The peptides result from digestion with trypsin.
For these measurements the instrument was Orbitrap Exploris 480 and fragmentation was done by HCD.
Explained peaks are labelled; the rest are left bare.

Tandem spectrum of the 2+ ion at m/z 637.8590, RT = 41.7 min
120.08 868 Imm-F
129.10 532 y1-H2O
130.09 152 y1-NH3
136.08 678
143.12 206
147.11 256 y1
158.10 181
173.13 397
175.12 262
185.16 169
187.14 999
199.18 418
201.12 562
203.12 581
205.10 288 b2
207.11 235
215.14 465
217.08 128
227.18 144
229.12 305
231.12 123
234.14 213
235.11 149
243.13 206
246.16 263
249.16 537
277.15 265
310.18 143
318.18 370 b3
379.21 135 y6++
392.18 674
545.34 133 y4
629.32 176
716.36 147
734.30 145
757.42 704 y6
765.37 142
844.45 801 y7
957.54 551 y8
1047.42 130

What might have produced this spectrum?
FGILSPDEIRK
ID confidence: 0.99

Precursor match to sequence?
That is an error of +0.3 ppm, since the calculated m/z is 637.8588.